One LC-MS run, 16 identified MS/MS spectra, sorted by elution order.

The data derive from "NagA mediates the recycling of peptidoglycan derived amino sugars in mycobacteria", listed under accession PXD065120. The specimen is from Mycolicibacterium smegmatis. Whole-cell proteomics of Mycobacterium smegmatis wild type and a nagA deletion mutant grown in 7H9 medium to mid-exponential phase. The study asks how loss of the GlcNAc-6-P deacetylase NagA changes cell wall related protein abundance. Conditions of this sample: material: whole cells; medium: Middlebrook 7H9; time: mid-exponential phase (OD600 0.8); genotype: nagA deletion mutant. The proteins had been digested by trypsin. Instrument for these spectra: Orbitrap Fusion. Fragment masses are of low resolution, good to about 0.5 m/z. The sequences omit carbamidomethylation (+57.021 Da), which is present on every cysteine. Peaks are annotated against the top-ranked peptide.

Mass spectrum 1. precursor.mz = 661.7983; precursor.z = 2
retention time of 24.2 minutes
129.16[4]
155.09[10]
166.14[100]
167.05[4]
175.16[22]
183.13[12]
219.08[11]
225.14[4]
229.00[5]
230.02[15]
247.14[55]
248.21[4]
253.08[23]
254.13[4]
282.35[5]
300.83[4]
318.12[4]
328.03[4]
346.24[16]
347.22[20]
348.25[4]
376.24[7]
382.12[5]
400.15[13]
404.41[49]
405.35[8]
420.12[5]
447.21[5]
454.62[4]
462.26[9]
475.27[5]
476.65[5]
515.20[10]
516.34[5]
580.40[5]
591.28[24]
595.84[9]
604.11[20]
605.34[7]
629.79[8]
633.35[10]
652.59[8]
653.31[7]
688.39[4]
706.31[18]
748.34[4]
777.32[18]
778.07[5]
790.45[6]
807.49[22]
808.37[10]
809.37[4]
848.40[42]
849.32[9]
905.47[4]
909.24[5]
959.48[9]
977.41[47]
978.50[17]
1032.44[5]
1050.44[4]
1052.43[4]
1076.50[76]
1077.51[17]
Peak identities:
m/z 175.16: y1
m/z 219.08: a2
m/z 247.14: b2
m/z 318.12: a3
m/z 346.24: b3
m/z 347.22: y3
m/z 447.21: a4
m/z 462.26: y4
m/z 475.27: b4
m/z 591.28: y5
m/z 688.39: y6-H2O
m/z 706.31: y6
m/z 777.32: y7
m/z 848.40: y8
m/z 849.32: y8 13C
m/z 977.41: y9
m/z 978.50: y9 13C
m/z 1076.50: y10
Suggested sequence: VM[Oxidation]VEAADEDTAR - firm

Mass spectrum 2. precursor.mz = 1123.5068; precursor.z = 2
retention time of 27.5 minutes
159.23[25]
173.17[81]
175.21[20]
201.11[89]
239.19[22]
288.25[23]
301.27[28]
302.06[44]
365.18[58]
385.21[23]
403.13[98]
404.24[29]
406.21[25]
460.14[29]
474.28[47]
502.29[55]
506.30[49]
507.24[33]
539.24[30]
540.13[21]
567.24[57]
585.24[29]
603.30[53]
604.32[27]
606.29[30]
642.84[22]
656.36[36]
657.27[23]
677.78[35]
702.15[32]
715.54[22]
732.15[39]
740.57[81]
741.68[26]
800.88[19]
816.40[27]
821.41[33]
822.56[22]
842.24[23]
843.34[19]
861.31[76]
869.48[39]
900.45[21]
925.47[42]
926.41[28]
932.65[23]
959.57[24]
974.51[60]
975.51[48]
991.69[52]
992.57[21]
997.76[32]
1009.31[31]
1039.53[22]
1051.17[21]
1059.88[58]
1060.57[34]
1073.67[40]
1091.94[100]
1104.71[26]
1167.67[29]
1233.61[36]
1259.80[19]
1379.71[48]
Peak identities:
m/z 173.17: a2
m/z 201.11: b2
m/z 302.06: b3
m/z 365.18: y3
m/z 502.29: y4
m/z 585.24: b6-H2O
m/z 603.30: y5 or b6
m/z 740.57: y6
m/z 741.68: y6 13C
m/z 925.47: y9
m/z 926.41: y9 13C
m/z 1167.67: y11
Suggested sequence: TVTGEDVTM[Oxidation]EELGGAHTHM[Oxidation]AK - firm

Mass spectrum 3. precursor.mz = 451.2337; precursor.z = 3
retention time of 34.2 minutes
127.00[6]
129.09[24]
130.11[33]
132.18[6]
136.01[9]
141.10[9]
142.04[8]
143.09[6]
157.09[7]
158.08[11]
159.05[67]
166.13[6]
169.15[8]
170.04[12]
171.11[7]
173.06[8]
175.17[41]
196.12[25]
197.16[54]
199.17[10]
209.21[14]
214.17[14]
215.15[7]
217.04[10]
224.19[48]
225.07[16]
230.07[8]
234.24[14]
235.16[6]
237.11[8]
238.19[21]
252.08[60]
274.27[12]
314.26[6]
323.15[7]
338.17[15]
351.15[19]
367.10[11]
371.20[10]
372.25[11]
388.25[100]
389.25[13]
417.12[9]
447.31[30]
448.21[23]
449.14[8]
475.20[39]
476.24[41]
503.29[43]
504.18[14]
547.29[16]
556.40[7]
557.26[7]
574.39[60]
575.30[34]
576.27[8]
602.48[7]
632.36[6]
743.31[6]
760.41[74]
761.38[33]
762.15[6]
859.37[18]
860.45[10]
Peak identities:
m/z 158.08: y1-NH3
m/z 159.05: imm W
m/z 166.13: y3++
m/z 175.17: y1
m/z 214.17: a2
m/z 224.19: b2-H2O
m/z 252.08: y5++
m/z 274.27: y2
m/z 314.26: y3-NH3
m/z 338.17: b4-H2O
m/z 371.20: y4-NH3 or y11+++
m/z 388.25: y4
m/z 389.25: y4 13C
m/z 476.24: b5-NH3
m/z 503.29: y5
m/z 504.18: y5 13C
m/z 574.39: y6
m/z 760.41: y7
m/z 761.38: y7 13C
m/z 859.37: y8
m/z 860.45: y8 13C
Suggested sequence: QLGGHVWADGGVR - firm

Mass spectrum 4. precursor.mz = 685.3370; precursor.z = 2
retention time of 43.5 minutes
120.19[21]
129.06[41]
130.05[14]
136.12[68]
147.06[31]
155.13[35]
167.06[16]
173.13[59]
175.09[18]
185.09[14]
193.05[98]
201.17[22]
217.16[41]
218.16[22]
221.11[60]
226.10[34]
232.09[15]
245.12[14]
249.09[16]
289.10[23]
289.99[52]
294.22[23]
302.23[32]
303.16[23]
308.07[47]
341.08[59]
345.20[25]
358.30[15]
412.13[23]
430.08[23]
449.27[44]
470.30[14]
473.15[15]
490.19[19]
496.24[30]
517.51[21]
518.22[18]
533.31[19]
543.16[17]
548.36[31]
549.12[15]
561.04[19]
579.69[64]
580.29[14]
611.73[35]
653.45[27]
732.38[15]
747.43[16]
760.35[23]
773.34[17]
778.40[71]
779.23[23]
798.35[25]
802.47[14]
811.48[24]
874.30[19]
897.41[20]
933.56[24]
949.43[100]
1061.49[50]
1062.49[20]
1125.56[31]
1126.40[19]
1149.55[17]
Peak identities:
m/z 129.06: y1-H2O
m/z 147.06: y1
m/z 217.16: a2
m/z 245.12: b2
m/z 294.22: y2
m/z 302.23: b3
m/z 345.20: a4
m/z 470.30: b5-H2O
m/z 496.24: y4
m/z 580.29: y5-NH3
m/z 611.73: y12++
m/z 773.34: b8
m/z 811.48: y7
m/z 874.30: b9
m/z 1125.56: y11
m/z 1126.40: y11 13C
Suggested sequence: FPGADATLTTTM[Oxidation]K - firm

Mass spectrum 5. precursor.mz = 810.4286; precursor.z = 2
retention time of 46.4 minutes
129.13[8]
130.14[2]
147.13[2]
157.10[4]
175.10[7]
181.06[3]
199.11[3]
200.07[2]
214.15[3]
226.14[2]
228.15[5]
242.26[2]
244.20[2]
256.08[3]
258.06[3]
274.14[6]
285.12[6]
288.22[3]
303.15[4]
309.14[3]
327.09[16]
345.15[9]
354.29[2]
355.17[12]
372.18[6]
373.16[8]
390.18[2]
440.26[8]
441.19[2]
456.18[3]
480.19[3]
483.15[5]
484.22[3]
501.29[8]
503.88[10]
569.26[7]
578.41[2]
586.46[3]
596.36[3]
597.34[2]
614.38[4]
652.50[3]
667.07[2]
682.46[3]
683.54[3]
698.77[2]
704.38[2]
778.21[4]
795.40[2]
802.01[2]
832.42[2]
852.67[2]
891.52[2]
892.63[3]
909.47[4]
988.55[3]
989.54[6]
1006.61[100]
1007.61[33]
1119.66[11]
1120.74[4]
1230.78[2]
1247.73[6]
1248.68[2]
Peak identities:
m/z 157.10: y1-H2O
m/z 175.10: y1
m/z 199.11: b2-H2O
m/z 256.08: b3-H2O
m/z 274.14: b3
m/z 285.12: y2-H2O
m/z 303.15: y2
m/z 345.15: a4
m/z 355.17: b4-H2O
m/z 373.16: b4
m/z 440.26: y3
m/z 441.19: y3 13C
m/z 483.15: b5-H2O
m/z 501.29: b5
m/z 503.88: y9++
m/z 569.26: y4
m/z 586.46: a6
m/z 596.36: b6-H2O
m/z 614.38: b6
m/z 682.46: y5
m/z 795.40: y6
m/z 891.52: y8-H2O
m/z 909.47: y8
m/z 988.55: y9-H2O
m/z 989.54: y9-NH3
m/z 1006.61: y9
m/z 1007.61: y9 13C
m/z 1119.66: y10
m/z 1120.74: y10 13C
m/z 1230.78: y11-NH3
m/z 1247.73: y11
m/z 1248.68: y11 13C
Suggested sequence: ESGVQIPGGIIEHQR - firm

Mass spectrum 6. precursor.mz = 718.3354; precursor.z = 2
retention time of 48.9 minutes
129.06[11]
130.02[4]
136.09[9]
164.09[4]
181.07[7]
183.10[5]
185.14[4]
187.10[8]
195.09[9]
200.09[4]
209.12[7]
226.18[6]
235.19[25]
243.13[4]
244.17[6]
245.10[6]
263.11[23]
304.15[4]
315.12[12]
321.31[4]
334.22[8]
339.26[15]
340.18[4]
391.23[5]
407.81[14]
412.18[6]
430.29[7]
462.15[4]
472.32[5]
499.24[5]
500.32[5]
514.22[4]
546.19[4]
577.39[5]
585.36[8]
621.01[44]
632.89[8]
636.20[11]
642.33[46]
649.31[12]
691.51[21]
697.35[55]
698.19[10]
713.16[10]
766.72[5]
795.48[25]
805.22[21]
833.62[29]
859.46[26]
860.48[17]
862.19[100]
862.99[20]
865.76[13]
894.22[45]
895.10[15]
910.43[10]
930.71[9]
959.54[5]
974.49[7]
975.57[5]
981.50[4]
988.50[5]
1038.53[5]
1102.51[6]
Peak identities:
m/z 235.19: a2
m/z 245.10: b2-H2O
m/z 263.11: b2
m/z 304.15: y2-H2O
m/z 334.22: b3
m/z 391.23: b4
m/z 430.29: y7++
m/z 462.15: b5
m/z 577.39: b6
m/z 649.31: y5
m/z 859.46: y7
m/z 860.48: y7 13C
m/z 974.49: y8
m/z 975.57: y8 13C
m/z 1102.51: y10
Suggested sequence: DFAGADPIAQQM[Oxidation]R - good

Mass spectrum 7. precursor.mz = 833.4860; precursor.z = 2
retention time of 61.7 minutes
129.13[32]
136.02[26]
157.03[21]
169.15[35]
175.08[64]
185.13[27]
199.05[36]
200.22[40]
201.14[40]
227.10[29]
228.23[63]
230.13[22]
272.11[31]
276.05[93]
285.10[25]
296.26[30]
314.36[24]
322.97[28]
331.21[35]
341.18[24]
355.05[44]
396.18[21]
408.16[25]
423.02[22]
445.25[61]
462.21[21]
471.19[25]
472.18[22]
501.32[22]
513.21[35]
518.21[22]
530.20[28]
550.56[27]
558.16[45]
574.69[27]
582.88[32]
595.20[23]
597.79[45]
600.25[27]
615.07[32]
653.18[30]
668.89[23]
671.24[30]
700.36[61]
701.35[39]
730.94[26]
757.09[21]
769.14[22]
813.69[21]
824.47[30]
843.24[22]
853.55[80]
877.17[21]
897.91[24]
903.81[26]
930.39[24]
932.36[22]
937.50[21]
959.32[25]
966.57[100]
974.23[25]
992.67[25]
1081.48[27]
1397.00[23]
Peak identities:
m/z 157.03: y1-H2O
m/z 175.08: y1
m/z 331.21: y3
m/z 501.32: y5
m/z 600.25: y6
m/z 700.36: b6
m/z 824.47: prec-H2O++
m/z 853.55: y9
m/z 966.57: y10
Suggested sequence: IREVSDIPVGVGLGVR - firm

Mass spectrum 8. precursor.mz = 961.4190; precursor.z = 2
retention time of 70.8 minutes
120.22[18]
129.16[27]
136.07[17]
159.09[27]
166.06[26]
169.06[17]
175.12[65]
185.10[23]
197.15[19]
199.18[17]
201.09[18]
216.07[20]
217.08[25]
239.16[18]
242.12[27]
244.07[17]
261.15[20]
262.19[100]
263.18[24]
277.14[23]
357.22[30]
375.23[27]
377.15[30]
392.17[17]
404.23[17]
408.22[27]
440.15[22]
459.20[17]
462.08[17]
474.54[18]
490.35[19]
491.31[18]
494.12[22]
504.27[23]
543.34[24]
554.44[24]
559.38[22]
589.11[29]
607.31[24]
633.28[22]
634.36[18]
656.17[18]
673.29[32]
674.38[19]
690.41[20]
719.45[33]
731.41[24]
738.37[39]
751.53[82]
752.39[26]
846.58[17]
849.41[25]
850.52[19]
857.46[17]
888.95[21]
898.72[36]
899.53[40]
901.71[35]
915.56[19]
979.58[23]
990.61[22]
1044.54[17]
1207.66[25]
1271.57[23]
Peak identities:
m/z 120.22: imm F
m/z 129.16: y1-H2O
m/z 136.07: imm Y
m/z 159.09: b2
m/z 242.12: b3-H2O
m/z 261.15: y2
m/z 357.22: b4-H2O
m/z 375.23: b4
m/z 408.22: y3
m/z 490.35: y8++
m/z 504.27: b5-H2O
m/z 607.31: y5
m/z 633.28: b6-H2O
m/z 738.37: y6
m/z 849.41: y7-NH3
m/z 979.58: y8
m/z 1271.57: y10
Suggested sequence: TGTDFEYELQMAQM[Oxidation]NK - good; TGTDFEYELQM[Oxidation]AQMNK - speculative

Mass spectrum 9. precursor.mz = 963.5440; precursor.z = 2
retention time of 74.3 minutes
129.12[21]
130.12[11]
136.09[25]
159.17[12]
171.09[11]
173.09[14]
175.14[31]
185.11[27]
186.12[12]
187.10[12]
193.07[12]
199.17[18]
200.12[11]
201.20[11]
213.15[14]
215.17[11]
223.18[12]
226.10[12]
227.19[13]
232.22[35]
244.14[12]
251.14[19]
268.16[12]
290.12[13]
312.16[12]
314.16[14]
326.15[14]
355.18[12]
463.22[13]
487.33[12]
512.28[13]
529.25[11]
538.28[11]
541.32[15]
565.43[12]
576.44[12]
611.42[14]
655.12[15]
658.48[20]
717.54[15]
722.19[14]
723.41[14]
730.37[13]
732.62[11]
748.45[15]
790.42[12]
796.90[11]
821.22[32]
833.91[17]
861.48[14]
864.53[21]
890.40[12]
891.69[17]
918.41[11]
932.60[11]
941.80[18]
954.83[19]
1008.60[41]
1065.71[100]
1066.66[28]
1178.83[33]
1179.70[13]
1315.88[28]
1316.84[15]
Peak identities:
m/z 171.09: a2
m/z 175.14: y1
m/z 199.17: b2
m/z 268.16: b3-H2O
m/z 355.18: a4
m/z 487.33: y5
m/z 512.28: b5
m/z 611.42: b6
m/z 658.48: y13++
m/z 730.37: b7-H2O
m/z 748.45: b7
m/z 821.22: y16++
m/z 861.48: b8
m/z 864.53: y17++
m/z 918.41: b9
m/z 954.83: prec-H2O++
m/z 1008.60: y10
m/z 1065.71: y11
m/z 1066.66: y11 13C
m/z 1178.83: y12
m/z 1179.70: y12 13C
m/z 1315.88: y13
m/z 1316.84: y13 13C
Suggested sequence: TPSPEVHIGPPTLLGVGVR - firm

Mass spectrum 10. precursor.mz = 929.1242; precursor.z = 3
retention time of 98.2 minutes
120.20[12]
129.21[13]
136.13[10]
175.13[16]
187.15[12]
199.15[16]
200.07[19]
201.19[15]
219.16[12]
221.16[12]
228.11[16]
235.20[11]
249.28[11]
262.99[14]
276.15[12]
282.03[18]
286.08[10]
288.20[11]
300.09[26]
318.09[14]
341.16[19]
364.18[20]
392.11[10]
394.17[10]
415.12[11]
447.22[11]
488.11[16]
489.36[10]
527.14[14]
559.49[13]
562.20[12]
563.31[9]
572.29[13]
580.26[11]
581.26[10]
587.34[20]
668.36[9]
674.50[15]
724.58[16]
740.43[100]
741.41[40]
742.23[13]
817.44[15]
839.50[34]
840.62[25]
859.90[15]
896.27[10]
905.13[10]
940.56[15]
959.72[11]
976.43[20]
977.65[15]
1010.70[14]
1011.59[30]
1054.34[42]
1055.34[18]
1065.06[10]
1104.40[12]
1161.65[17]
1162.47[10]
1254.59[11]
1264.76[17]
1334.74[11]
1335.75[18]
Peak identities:
m/z 120.20: imm F
m/z 175.13: y1
m/z 199.15: b2-H2O
m/z 276.15: y2
m/z 300.09: b3-H2O
m/z 318.09: b3
m/z 447.22: b4-H2O
m/z 562.20: b5-H2O
m/z 572.29: y6
m/z 580.26: b5
m/z 740.43: y8
m/z 741.41: y8 13C
m/z 839.50: y9
m/z 976.43: y10
m/z 1010.70: y20++
m/z 1054.34: y21++
m/z 1334.74: y13
Suggested sequence: ESTFDVSPDGAFVVATWHVPAPGAATR - firm

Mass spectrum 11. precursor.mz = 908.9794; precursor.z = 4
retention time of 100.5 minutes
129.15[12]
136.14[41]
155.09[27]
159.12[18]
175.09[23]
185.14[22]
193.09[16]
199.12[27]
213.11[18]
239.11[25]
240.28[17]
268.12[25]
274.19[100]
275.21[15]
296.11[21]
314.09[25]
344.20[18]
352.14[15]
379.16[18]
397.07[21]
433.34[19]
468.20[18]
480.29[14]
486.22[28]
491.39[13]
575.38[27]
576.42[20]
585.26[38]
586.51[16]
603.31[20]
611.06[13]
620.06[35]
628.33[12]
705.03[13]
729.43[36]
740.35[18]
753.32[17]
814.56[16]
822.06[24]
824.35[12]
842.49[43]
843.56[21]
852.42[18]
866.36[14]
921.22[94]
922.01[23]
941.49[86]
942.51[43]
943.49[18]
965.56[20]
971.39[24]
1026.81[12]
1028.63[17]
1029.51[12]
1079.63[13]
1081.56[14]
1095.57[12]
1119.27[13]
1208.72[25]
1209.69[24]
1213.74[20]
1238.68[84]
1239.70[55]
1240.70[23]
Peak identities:
m/z 136.14: imm Y
m/z 175.09: y1
m/z 239.11: b2
m/z 274.19: y2
m/z 352.14: b3
m/z 486.22: y9++
m/z 620.06: y12++
m/z 705.03: y14++ or y21+++
m/z 729.43: b6
m/z 740.35: y15++
m/z 822.06: y16++
m/z 824.35: b7-H2O
m/z 842.49: b7
m/z 843.56: b7 13C
m/z 921.22: y18++
m/z 941.49: b8
m/z 942.51: b8 13C
m/z 971.39: y9
m/z 1028.63: y10
m/z 1029.51: y10 13C
m/z 1095.57: b10
m/z 1208.72: b11
m/z 1209.69: b11 13C
m/z 1238.68: y12
m/z 1239.70: y12 13C
Suggested sequence: THLTFEIVPGLPDTTAVPTYAGLPLGSSHTVADVR - good

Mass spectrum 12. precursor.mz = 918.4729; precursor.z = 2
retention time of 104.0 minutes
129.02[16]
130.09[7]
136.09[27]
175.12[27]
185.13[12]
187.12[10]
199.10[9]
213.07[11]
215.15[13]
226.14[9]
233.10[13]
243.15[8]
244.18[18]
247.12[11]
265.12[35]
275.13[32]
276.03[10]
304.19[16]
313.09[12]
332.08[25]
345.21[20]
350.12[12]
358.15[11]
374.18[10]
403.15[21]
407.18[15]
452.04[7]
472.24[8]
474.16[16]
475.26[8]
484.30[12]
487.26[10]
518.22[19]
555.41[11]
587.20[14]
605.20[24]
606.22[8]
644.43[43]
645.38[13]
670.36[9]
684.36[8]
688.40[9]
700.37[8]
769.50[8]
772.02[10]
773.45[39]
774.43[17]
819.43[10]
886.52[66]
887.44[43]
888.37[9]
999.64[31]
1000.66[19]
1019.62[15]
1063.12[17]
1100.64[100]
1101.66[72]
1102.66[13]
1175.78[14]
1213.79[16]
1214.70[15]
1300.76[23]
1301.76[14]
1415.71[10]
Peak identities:
m/z 136.09: imm Y
m/z 175.12: y1
m/z 265.12: a2
m/z 275.13: b2-H2O
m/z 332.08: b3-H2O
m/z 345.21: y3
m/z 350.12: b3
m/z 403.15: b4-H2O
m/z 474.16: y4
m/z 518.22: b5-H2O
m/z 605.20: b6-H2O
m/z 644.43: y6
m/z 645.38: y6 13C
m/z 773.45: y7
m/z 774.43: y7 13C
m/z 819.43: b8-H2O
m/z 886.52: y8
m/z 887.44: y8 13C
m/z 999.64: y9
m/z 1000.66: y9 13C
m/z 1100.64: y10
m/z 1101.66: y10 13C
m/z 1213.79: y11
m/z 1214.70: y11 13C
m/z 1300.76: y12
m/z 1301.76: y12 13C
m/z 1415.71: y13
Suggested sequence: EYGADSITILEGLEAVR - firm

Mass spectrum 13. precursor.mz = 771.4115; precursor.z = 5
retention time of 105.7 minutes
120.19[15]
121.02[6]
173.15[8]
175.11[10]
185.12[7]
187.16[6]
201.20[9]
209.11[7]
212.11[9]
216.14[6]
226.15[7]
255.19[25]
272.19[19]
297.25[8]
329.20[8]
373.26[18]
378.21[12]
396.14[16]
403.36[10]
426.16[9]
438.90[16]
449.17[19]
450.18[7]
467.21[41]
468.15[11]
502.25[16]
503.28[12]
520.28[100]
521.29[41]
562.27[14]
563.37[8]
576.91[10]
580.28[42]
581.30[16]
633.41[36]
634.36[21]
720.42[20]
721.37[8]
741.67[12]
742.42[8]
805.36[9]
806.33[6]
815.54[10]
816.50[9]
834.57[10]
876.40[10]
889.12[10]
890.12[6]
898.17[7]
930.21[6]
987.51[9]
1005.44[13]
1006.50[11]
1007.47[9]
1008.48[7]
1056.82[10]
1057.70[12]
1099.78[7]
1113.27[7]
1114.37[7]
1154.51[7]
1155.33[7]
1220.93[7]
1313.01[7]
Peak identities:
m/z 120.19: imm F
m/z 175.11: y1
m/z 187.16: y3++
m/z 255.19: y2-NH3
m/z 272.19: y2
m/z 373.26: y3
m/z 378.21: b3-H2O
m/z 396.14: b3
m/z 403.36: b8++
m/z 438.90: b9++
m/z 449.17: b4-H2O
m/z 450.18: b4-H2O 13C
m/z 467.21: b4
m/z 468.15: b4 13C
m/z 502.25: y4-H2O
m/z 520.28: y4
m/z 521.29: y4 13C
m/z 562.27: b5-H2O
m/z 576.91: b11++
m/z 580.28: b5
m/z 581.30: b5 13C
m/z 633.41: y5
m/z 720.42: y6
m/z 721.37: y6 13C
m/z 805.36: b8
m/z 834.57: y7
m/z 876.40: b9
m/z 1005.44: b10
m/z 1006.50: b10 13C
Suggested sequence: EEHALPGAAEFLQTLVDKERPFLVLTNNSIFTPR - good

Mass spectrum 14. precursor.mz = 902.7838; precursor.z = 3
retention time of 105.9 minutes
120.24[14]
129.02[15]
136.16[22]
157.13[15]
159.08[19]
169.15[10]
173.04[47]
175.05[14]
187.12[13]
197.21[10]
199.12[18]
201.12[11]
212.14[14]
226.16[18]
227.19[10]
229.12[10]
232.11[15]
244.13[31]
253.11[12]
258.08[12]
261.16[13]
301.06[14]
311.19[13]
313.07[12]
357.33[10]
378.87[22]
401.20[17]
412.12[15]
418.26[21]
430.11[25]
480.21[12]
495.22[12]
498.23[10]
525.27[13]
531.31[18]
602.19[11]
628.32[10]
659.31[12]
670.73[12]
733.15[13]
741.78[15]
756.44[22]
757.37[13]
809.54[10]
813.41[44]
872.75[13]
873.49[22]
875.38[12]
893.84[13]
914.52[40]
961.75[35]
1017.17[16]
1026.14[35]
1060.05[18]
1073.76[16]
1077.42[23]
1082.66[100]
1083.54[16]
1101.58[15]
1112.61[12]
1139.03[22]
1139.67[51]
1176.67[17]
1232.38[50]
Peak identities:
m/z 120.24: imm F
m/z 136.16: imm Y
m/z 157.13: y1-H2O
m/z 173.04: b2
m/z 175.05: y1
m/z 226.16: b3-H2O
m/z 232.11: y2
m/z 244.13: b3
m/z 301.06: b4
m/z 378.87: y7++
m/z 401.20: y4-NH3
m/z 412.12: b5-H2O
m/z 418.26: y4
m/z 430.11: b5
m/z 525.27: b6-H2O
m/z 531.31: y5
m/z 628.32: a7
m/z 659.31: y6
m/z 756.44: y7
m/z 757.37: y7 13C
m/z 813.41: y8
m/z 914.52: y9
m/z 961.75: y17++
m/z 1017.17: y18-H2O++
m/z 1026.14: y18++
m/z 1073.76: y19-H2O++
m/z 1077.42: y10
m/z 1082.66: y19++
m/z 1139.03: y20++
m/z 1176.67: y11
m/z 1232.38: y22++
Suggested sequence: DGAGELLEDVRLFDVYTGPQIGEGR - firm

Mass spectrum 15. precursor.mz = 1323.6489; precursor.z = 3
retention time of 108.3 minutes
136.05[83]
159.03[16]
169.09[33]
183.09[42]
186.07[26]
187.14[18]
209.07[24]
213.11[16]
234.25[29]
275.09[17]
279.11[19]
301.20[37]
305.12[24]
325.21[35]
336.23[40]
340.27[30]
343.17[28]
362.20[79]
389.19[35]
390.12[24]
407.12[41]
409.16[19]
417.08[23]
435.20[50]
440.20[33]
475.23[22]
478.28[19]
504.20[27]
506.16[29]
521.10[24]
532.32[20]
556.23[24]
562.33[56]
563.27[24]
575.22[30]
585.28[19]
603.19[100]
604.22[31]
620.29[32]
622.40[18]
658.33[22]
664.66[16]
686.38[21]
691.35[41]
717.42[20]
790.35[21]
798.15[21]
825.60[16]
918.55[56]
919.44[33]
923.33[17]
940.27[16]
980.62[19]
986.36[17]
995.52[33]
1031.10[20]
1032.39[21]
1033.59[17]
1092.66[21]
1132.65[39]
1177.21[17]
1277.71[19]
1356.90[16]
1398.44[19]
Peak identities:
m/z 136.05: imm Y
m/z 234.25: y2
m/z 305.12: y3
m/z 362.20: y4
m/z 435.20: b4
m/z 475.23: y5
m/z 478.28: a5
m/z 506.16: b5
m/z 562.33: y6
m/z 563.27: y6 13C
m/z 620.29: b6
m/z 691.35: y7
m/z 717.42: b7
m/z 790.35: y8
m/z 798.15: y16++
m/z 918.55: y10
m/z 919.44: y10 13C
m/z 995.52: y20++
m/z 1132.65: y12
Suggested sequence: VGYDANPLETDELSDYVVHSVAM[Oxidation]TTLTLGAVESIGASK - good

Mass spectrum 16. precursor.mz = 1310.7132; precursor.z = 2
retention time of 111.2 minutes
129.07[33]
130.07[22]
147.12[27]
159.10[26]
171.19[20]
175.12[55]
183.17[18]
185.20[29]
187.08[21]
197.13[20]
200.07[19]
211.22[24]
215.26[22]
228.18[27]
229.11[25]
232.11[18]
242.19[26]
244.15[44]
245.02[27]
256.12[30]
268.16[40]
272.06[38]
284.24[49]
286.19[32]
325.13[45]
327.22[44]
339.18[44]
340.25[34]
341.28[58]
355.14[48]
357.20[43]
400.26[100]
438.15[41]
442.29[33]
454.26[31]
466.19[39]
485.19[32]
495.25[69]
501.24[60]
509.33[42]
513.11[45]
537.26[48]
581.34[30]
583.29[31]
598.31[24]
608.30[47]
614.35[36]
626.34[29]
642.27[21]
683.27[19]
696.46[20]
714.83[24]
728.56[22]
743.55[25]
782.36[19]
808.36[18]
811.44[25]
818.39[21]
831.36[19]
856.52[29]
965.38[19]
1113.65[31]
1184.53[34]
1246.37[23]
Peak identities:
m/z 171.19: b2
m/z 175.12: y1
m/z 228.18: y2-H2O
m/z 244.15: a3
m/z 272.06: b3
m/z 400.26: y4
m/z 438.15: b5-H2O
m/z 495.25: b6-H2O
m/z 501.24: y5
m/z 513.11: b6
m/z 598.31: a7
m/z 608.30: b7-H2O
m/z 614.35: y6
m/z 626.34: b7
m/z 743.55: y7
m/z 856.52: y8
m/z 1113.65: y10
m/z 1184.53: y11
Suggested sequence: VATLAGLPASVLDEVAEQLELTPGAR - good